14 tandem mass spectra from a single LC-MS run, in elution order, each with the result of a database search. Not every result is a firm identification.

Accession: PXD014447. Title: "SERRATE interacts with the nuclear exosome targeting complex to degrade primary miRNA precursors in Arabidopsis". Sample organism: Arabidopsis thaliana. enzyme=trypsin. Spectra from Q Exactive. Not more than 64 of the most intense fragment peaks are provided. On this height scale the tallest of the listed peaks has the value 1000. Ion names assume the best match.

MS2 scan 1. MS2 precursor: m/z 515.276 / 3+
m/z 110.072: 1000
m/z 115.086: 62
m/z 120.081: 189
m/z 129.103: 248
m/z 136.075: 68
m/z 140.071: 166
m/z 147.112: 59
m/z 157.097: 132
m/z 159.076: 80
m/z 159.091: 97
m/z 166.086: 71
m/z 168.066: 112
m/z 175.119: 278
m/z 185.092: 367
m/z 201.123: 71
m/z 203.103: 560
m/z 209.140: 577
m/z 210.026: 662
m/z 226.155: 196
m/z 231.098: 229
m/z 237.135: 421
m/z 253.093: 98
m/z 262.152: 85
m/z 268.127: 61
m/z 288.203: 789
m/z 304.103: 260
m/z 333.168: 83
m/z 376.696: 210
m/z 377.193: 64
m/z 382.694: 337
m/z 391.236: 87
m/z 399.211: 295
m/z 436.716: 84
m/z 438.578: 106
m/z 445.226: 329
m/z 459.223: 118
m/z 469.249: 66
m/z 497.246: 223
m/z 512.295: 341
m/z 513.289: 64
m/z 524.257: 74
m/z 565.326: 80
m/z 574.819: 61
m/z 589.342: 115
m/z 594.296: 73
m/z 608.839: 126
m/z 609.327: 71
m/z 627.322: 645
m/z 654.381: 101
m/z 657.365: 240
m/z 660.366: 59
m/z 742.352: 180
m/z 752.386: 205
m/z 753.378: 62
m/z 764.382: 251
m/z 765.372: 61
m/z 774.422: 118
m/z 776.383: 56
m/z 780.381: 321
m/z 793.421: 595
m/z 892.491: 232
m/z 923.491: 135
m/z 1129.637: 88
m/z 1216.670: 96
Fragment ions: 166.086 (y(1)), 391.236 (y(3)), 1129.637 (y(10)), 565.326 (y(10)++), 1216.670 (y(11)), 608.839 (y(11)++), 657.365 (y(12)++), 438.578 (y(12)+++), 231.098 (b(2)), 203.103 (a(2)), 120.081 (immonium F)
Proposed peptide: TEPSTAEARPLPKF (more likely than not)

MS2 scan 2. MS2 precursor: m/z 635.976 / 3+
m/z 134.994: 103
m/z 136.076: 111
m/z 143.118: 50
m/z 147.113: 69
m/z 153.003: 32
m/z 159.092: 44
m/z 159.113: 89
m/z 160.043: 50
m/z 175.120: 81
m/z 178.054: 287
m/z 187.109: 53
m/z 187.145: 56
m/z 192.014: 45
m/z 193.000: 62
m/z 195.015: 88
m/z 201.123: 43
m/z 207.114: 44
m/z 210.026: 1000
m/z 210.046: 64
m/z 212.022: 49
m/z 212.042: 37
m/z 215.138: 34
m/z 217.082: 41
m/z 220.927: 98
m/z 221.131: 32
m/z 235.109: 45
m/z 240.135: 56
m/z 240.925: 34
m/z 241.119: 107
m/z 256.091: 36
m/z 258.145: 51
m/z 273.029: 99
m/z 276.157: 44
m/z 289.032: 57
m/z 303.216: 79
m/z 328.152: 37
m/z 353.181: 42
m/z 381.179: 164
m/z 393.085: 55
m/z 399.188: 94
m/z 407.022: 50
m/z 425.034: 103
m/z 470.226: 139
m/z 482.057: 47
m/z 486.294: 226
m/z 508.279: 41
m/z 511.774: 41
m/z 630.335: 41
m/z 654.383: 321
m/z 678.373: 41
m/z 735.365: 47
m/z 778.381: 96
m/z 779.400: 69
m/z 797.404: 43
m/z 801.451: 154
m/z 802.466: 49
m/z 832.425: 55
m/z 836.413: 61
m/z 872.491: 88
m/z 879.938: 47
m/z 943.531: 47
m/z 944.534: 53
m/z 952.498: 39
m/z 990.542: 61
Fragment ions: 175.120 (y(1)), 303.216 (y(2)), 778.381 (y(6)), 990.542 (y(8)), 836.413 (y(14)++), 235.109 (b(2)), 207.114 (a(2)), 159.092 (immonium W)
Proposed peptide: FSNN(+0.98)SDHLLVSSWDKR (about even) / FSN(+0.98)NSDHLLVSSWDKR (less likely)

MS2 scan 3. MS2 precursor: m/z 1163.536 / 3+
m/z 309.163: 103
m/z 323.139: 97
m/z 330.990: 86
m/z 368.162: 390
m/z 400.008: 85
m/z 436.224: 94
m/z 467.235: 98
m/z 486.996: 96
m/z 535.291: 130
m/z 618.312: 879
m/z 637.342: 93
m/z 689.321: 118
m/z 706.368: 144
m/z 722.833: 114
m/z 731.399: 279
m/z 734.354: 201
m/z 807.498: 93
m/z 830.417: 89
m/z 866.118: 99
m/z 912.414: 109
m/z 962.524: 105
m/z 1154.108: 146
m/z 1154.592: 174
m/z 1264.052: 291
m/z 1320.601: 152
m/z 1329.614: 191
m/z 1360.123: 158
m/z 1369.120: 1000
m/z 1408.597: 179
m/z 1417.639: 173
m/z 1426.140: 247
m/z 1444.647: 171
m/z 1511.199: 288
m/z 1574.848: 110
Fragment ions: 618.312 (y(6)), 731.399 (y(7)), 1329.614 (y(13)), 1444.647 (y(14)), 722.833 (y(14)++), 912.414 (y(17)++), 1264.052 (y(24)++), 1320.601 (y(25)++), 1369.120 (y(26)++), 1426.140 (y(27)++), 1511.199 (y(29)++), 368.162 (b(3)), 467.235 (b(4)), 637.342 (b(6)), 1360.123 (y(26)-H2O++), 1417.639 (y(27)-NH3++), 734.354 (b(7)-NH3), 830.417 (b(8)-H2O)
Proposed peptide: FGYVGLNPIGNSNESDEHIDSTTGHDIPGTSEK as its M+1 isotope (highly likely)
Modified residues: none

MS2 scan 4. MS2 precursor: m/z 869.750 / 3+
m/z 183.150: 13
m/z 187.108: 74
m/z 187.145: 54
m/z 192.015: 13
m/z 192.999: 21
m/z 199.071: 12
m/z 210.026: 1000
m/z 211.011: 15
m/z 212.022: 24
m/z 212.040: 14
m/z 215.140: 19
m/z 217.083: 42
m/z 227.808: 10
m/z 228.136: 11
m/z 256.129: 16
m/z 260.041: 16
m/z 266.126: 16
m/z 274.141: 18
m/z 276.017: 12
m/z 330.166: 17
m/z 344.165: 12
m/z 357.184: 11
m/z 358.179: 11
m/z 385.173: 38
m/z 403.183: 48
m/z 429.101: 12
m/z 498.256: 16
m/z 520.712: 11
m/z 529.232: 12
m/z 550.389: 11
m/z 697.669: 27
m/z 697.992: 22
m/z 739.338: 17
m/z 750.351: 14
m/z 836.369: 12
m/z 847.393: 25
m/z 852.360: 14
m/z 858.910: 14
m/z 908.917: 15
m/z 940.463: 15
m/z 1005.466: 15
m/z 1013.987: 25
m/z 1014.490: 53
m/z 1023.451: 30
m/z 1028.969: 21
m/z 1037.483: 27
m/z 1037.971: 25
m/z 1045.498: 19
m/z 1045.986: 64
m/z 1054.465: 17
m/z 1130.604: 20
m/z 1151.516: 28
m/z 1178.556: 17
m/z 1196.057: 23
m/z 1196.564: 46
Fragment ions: 750.351 (y(8)), 1023.451 (y(11)), 1151.516 (y(12)), 1196.057 (y(23)++), 215.140 (b(2)), 1028.969 (b(20)++), 940.463 (y(18)-H2O++), 847.393 (b(8)-NH3), 1178.556 (b(23)-H2O++), 187.145 (a(2)), 1196.564 (y(23)++ M+1)
Proposed peptide: TIGSAYDRYLQSVQSGEGGSVSMGR as its M+2 isotope (about even)

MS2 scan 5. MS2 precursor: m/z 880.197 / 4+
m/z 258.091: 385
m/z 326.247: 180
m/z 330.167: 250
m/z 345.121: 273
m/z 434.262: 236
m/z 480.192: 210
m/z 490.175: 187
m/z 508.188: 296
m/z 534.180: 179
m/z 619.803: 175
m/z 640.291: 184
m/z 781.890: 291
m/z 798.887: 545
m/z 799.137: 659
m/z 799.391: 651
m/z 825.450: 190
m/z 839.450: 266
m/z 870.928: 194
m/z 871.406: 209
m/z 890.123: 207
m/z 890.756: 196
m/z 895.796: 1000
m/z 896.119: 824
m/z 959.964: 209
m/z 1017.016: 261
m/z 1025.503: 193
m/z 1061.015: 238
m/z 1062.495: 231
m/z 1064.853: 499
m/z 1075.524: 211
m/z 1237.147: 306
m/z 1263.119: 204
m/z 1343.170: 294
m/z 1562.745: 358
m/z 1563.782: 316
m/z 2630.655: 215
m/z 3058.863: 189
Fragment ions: 434.262 (y(4)), 1562.745 (y(14)), 781.890 (y(14)++), 1237.147 (y(23)++), 1343.170 (y(25)++), 895.796 (y(25)+++), 1064.853 (y(29)+++), 798.887 (y(29)++++), 326.247 (b(3)), 330.167 (int VET), 508.188 (int PC(+57.02)SY), 799.137 (y(29)++++ M+1), 799.391 (y(29)++++ M+2)
Proposed peptide: LLVPC(+57.02)SYPN(+0.98)GSPSLLDKLPVETSKENEDLSSK (about even)

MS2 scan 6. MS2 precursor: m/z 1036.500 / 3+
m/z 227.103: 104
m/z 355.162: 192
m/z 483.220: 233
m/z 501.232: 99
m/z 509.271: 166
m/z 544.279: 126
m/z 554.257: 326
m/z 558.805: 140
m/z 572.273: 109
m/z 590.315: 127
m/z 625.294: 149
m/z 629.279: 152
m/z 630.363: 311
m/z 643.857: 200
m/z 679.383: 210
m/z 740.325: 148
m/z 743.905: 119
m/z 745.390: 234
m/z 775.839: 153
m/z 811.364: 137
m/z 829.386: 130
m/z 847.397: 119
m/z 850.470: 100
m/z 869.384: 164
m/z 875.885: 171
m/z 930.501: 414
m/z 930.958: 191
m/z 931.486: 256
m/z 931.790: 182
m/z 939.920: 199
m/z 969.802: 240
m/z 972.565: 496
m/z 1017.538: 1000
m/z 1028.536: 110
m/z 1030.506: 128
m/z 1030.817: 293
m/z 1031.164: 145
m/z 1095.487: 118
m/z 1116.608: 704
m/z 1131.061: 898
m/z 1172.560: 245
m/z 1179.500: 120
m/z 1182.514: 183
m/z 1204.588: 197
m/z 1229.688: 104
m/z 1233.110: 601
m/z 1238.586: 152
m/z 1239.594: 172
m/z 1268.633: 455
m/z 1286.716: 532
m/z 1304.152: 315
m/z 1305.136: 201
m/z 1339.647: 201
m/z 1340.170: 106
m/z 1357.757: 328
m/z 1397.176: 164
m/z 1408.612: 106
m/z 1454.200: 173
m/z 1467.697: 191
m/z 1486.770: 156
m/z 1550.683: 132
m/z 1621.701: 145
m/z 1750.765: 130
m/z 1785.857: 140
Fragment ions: 630.363 (y(5)), 745.390 (y(6)), 930.501 (y(8)), 1017.538 (y(9)), 509.271 (y(9)++), 1116.608 (y(10)), 558.805 (y(10)++), 1229.688 (y(11)), 1286.716 (y(12)), 643.857 (y(12)++), 1357.757 (y(13)), 679.383 (y(13)++), 1486.770 (y(14)), 743.905 (y(14)++), 850.470 (y(17)++), 1131.061 (y(22)++), 1204.588 (y(23)++), 1233.110 (y(24)++), 1268.633 (y(25)++), 1304.152 (y(26)++), 1339.647 (y(27)++), 1454.200 (y(30)++), 969.802 (y(30)+++), 501.232 (b(6)), 572.273 (b(7)), 847.397 (b(10)), 1095.487 (b(12)), 1182.514 (b(13)), 1408.612 (b(15)), 1550.683 (b(17)), 1621.701 (b(18)), 1750.765 (b(19)), 1239.594 (b(27)++), 355.162 (b(4)-H2O), 483.220 (b(6)-H2O), 554.257 (b(7)-H2O), 625.294 (b(8)-H2O), 829.386 (b(10)-H2O), 544.279 (a(7)), 1030.506 (precursor-H2O+++), 1030.817 (precursor-NH3+++), 227.103 (int PE)
Proposed peptide: SIDGGAAAGFPESPEAAAEAGLVSGKDNIIDR with a sodium ion in place of a proton (+21.982 Da) (unlocalised) (highly likely)

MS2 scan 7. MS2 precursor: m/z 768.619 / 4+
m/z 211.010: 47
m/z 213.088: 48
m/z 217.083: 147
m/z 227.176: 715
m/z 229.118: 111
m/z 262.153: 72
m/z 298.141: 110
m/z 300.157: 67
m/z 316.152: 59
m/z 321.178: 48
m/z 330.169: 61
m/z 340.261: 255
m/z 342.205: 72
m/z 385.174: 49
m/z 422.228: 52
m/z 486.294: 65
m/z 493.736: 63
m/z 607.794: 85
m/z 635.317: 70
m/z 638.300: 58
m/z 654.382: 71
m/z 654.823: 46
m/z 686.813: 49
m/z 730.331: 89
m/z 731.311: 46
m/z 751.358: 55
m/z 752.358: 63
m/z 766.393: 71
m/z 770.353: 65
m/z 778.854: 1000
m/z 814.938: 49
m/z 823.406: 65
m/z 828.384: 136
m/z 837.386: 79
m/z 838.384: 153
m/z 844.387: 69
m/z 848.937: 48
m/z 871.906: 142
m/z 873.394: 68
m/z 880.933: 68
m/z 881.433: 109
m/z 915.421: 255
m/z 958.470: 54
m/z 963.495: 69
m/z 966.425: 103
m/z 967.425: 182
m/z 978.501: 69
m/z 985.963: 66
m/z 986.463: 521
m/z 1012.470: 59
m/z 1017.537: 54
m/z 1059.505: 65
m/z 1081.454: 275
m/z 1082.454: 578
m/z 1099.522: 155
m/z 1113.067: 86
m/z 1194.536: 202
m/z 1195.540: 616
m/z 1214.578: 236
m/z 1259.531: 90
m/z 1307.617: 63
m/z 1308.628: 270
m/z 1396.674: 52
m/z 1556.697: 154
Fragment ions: 321.178 (y(3)), 422.228 (y(4)), 638.300 (y(6)), 766.393 (y(7)), 881.433 (y(8)), 1012.470 (y(9)), 1259.531 (y(11)), 686.813 (y(12)++), 730.331 (y(13)++), 1556.697 (y(14)), 778.854 (y(14)++), 828.384 (y(15)++), 871.906 (y(16)++), 731.311 (b(6)), 844.387 (b(7)), 915.421 (b(8)), 986.463 (b(9)), 493.736 (b(9)++), 1214.578 (b(11)), 607.794 (b(11)++), 1082.454 (y(10)-NH3), 1396.674 (b(13)-H2O), 958.470 (a(9)), 217.083 (int SE), 229.118 (int DL), 298.141 (int DLS-H2O), 300.157 (int DLA), 316.152 (int DLS), 342.205 (int LDL)
Proposed peptide: YLSHDDLAALDLSVPSLC(+57.02)SMDKSETSSK as its M+2 isotope (almost certain)
Modified residues: carbamidomethylation on C18

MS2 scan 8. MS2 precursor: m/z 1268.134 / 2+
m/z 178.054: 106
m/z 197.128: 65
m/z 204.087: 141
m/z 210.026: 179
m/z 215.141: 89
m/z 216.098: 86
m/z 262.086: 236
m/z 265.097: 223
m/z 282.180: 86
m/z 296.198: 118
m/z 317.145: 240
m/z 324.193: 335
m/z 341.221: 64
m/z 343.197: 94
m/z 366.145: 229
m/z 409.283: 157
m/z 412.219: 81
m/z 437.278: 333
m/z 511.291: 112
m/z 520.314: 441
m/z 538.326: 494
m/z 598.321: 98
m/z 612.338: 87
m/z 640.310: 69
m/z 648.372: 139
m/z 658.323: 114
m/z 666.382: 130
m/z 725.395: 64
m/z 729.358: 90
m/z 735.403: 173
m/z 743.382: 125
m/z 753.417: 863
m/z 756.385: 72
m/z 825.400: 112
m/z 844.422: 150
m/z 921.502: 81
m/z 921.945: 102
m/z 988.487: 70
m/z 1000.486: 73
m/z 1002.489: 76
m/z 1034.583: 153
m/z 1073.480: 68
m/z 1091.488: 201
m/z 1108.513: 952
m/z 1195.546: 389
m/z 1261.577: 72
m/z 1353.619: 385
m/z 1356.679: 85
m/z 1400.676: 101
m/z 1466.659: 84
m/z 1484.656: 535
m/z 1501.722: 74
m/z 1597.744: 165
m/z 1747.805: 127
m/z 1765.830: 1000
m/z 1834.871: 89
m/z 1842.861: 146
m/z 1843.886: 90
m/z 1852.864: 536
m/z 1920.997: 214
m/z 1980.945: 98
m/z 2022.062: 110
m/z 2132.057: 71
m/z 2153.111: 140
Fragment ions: 1108.513 (y(10)), 1195.546 (y(11)), 1353.619 (y(13)), 1484.656 (y(14)), 1597.744 (y(15)), 1765.830 (y(17)), 1852.864 (y(18)), 341.221 (b(3)), 1091.488 (y(10)-NH3), 1466.659 (y(14)-H2O), 1747.805 (y(17)-H2O), 324.193 (b(3)-NH3), 437.278 (b(4)-NH3), 538.326 (b(5)-NH3), 666.382 (b(6)-NH3), 753.417 (b(7)-NH3), 921.502 (b(9)-NH3), 1034.583 (b(10)-NH3), 197.128 (int LT-H2O), 215.141 (int LT), 216.098 (int QS), 262.086 (int TC(+57.02)), 282.180 (int PAI), 317.145 (int TQS), 343.197 (int LTQ)
Proposed peptide: QIVLTQSPAIMSASPGQKVTMTC(+57.02)S (highly likely)
Modified residues: carbamidomethylation on C23
Termini: one end was not made by the enzyme

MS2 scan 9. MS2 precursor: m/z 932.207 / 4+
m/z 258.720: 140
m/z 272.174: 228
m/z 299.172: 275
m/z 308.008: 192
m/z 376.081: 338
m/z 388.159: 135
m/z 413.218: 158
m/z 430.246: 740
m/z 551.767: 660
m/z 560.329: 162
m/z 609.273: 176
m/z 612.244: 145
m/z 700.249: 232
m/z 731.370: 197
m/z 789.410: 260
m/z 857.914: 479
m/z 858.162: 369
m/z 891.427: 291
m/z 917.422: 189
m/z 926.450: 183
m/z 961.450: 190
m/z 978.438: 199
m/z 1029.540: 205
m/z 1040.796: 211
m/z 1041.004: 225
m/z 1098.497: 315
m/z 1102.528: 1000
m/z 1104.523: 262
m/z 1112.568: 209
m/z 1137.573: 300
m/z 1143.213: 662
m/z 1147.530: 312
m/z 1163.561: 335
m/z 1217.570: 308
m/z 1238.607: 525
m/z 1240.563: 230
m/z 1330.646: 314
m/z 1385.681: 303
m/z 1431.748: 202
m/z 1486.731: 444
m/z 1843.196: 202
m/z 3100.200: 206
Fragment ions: 560.329 (y(4)), 891.427 (y(7)), 1102.528 (y(9)), 551.767 (y(9)++), 1217.570 (y(10)), 609.273 (y(10)++), 1330.646 (y(11)), 1143.213 (y(32)+++), 299.172 (b(3)), 1041.004 (b(21)++)
Proposed peptide: GQIPGGNSN(+0.98)GDAVVEVEKTVQSEVIDPNSEDWKAR (less likely) / GQIPGGNSNGDAVVEVEKTVQSEVIDPNSEDWKAR as its M+1 isotope (less likely) / GQIPGGN(+0.98)SNGDAVVEVEKTVQSEVIDPNSEDWKAR (less likely)

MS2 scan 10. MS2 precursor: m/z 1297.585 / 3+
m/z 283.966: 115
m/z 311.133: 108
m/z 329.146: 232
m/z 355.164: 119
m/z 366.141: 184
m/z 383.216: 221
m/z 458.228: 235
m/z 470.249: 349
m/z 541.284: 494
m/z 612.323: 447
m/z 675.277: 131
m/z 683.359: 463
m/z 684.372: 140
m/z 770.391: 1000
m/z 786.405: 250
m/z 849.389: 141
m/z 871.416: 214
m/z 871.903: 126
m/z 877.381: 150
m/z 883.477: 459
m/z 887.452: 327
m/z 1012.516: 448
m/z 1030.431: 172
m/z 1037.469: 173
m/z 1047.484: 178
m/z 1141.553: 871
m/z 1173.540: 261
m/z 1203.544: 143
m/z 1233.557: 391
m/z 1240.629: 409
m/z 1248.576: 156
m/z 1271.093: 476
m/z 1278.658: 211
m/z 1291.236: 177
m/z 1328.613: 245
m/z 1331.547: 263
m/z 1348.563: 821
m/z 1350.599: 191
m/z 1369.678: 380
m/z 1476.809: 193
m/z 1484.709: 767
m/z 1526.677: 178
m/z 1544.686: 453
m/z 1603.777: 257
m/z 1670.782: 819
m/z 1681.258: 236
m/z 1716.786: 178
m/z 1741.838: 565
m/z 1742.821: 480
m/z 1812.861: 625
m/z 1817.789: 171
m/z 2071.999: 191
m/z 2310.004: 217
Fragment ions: 383.216 (y(3)), 470.249 (y(4)), 541.284 (y(5)), 612.323 (y(6)), 683.359 (y(7)), 770.391 (y(8)), 883.477 (y(9)), 1012.516 (y(10)), 1141.553 (y(11)), 1240.629 (y(12)), 1369.678 (y(13)), 1484.709 (y(14)), 1670.782 (y(15)), 1741.838 (y(16)), 871.416 (y(16)++), 1812.861 (y(17)), 1271.093 (y(24)++), 1328.613 (y(25)++), 458.228 (b(4)), 786.405 (b(7)), 887.452 (b(8)), 1047.484 (b(9)), 1233.557 (b(11)), 1348.563 (b(12)), 1544.686 (b(14)), 1817.789 (b(17)), 1331.547 (b(12)-NH3), 1526.677 (b(14)-H2O), 1291.236 (precursor-NH3+++), 311.133 (int QEA-H2O), 329.146 (int QEA)
Proposed peptide: SIQEAKETC(+57.02)ADDPVSGEC(+57.02)VAAWDEVEELSAAASHAR as its M+2 isotope (highly likely) / SIKEAQETC(+57.02)ADDPVSGEC(+57.02)VAAWDEVEELSAAASHAR as its M+2 isotope (less likely)
Modified residues: carbamidomethylation on C9 and carbamidomethylation on C18

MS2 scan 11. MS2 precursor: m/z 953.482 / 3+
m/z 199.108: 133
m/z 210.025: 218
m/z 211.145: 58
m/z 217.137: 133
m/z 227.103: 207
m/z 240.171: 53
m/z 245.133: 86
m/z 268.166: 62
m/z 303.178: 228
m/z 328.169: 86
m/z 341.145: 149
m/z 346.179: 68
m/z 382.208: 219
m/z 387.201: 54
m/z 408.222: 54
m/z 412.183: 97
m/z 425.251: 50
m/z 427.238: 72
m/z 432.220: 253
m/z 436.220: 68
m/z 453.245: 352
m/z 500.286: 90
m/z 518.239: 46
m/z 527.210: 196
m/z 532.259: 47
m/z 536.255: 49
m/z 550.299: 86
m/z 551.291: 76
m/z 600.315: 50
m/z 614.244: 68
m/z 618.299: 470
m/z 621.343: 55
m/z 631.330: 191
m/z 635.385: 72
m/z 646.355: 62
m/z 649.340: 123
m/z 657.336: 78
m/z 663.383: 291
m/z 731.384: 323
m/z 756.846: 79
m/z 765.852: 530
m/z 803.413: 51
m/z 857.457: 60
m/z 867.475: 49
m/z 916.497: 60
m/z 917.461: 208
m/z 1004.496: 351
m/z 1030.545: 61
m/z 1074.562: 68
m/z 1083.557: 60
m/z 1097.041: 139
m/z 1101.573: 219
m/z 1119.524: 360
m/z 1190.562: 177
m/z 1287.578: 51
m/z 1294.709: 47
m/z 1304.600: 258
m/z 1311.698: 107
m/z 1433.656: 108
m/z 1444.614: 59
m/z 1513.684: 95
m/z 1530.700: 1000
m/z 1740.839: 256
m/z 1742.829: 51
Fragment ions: 303.178 (y(2)), 432.220 (y(3)), 618.299 (y(4)), 731.384 (y(5)), 917.461 (y(6)), 1004.496 (y(7)), 1119.524 (y(8)), 1190.562 (y(9)), 1304.600 (y(10)), 1433.656 (y(11)), 1530.700 (y(12)), 765.852 (y(12)++), 245.133 (b(2)), 346.179 (b(3)), 649.340 (b(6)), 803.413 (b(8)), 916.497 (b(9)), 1030.545 (b(10)), 1101.573 (b(11)), 1287.578 (y(10)-NH3), 1513.684 (y(12)-NH3), 756.846 (y(12)-H2O++), 328.169 (b(3)-H2O), 427.238 (b(4)-H2O), 631.330 (b(6)-H2O), 1083.557 (b(11)-H2O), 217.137 (a(2)), 621.343 (a(6)), 199.108 (int PE-CO), 211.145 (int IP), 227.103 (int PE), 268.166 (int PGI), 341.145 (int PEN), 382.208 (int PGIN), 387.201 (int SWL), 412.183 (int PENA), 453.245 (int PGINA), 527.210 (int PENAD), 614.244 (int PENADS)
Proposed peptide: IMTVGFPGINAP(+15.99)IPENADSWLWEQR as its M+1 isotope (highly likely)
Modified residues: oxidation on P12

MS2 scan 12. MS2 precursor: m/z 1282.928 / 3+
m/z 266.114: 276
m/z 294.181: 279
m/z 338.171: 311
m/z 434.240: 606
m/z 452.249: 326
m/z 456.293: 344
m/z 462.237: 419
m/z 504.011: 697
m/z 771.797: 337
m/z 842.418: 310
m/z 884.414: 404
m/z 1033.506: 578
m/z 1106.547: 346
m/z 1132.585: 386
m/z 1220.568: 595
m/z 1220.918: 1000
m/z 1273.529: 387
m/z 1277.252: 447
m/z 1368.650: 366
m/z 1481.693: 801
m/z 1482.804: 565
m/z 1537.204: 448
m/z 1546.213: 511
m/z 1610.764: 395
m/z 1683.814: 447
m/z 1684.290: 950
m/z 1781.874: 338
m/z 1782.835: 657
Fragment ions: 1033.506 (y(8)), 1132.585 (y(9)), 1106.547 (y(18)++), 1368.650 (y(22)++), 1481.693 (y(24)++), 1546.213 (y(25)++), 1610.764 (y(26)++), 1684.290 (y(27)++), 1537.204 (y(25)-H2O++), 266.114 (b(3)-H2O), 462.237 (b(5)-H2O), 1277.252 (precursor-NH3+++), 294.181 (int PPV)
Proposed peptide: EGPPVFEQ(+0.98)PEMTYEKLMEYGNMLVMEQENVKR (highly likely)
Modified residues: deamidation on Q8

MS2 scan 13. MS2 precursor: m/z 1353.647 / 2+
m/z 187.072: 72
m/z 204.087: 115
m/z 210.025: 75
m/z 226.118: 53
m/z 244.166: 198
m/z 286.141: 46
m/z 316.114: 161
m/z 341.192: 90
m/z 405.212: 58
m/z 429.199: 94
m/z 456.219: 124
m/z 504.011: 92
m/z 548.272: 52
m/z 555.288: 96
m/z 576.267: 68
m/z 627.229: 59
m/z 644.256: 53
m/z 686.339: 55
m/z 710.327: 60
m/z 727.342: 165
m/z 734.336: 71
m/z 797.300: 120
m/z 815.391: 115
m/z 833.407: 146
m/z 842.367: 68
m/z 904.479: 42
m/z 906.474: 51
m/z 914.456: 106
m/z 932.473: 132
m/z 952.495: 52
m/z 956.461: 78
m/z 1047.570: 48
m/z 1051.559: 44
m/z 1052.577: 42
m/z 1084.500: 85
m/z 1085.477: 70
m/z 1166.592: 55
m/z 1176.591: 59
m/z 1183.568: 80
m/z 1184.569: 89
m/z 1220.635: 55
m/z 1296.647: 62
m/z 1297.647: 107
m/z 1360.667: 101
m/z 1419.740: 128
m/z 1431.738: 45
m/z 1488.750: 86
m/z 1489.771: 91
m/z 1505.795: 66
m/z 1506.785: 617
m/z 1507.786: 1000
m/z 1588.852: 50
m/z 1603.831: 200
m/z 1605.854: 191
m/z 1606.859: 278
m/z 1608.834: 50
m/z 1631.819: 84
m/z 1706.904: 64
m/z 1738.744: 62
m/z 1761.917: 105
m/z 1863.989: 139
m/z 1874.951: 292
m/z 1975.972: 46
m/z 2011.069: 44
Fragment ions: 244.166 (y(2)), 1047.570 (y(10)), 1419.740 (y(14)), 1506.785 (y(15)), 1603.831 (y(16)), 1874.951 (y(19)), 286.141 (b(3)), 644.256 (b(6)), 1488.750 (y(15)-H2O), 1489.771 (y(15)-NH3), 627.229 (b(6)-NH3), 226.118 (int PGA), 1507.786 (y(15) M+1)
Proposed peptide: N(+0.98)GLDNESTPSSPSPGAFGAMANFLVPK (highly likely)
Modified residues: deamidation on N1

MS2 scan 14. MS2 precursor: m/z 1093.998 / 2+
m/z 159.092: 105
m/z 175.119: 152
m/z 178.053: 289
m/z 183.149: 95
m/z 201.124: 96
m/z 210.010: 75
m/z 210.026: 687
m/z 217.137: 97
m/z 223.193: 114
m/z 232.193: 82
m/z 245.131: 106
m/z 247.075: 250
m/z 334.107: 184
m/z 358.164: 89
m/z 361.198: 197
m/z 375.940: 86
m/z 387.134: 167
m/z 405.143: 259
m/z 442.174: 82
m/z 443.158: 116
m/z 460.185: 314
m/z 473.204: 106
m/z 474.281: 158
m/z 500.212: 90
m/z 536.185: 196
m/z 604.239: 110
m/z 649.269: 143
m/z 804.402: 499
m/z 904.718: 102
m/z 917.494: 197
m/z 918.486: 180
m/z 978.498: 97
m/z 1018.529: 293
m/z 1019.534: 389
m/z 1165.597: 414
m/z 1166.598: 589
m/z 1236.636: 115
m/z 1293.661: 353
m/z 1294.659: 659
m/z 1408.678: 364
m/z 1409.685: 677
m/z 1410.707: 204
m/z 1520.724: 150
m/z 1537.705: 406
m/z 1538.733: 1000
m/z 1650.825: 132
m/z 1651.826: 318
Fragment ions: 175.119 (y(1)), 361.198 (y(2)), 474.281 (y(3)), 804.402 (y(6)), 917.494 (y(7)), 1018.529 (y(8)), 1165.597 (y(9)), 1236.636 (y(10)), 1293.661 (y(11)), 1408.678 (y(12)), 1650.825 (y(14)), 405.143 (b(4)), 536.185 (b(5)), 649.269 (b(6)), 387.134 (b(4)-H2O), 334.107 (int SMD), 358.164 (int IED), 159.092 (immonium W), 1019.534 (y(8) M+1), 1166.598 (y(9) M+1), 1294.659 (y(11) M+1), 1409.685 (y(12) M+1), 1651.826 (y(14) M+1)
Proposed peptide: ASMDMIEDGAFTLSNELWR as its M+1 isotope (almost certain)
Modified residues: none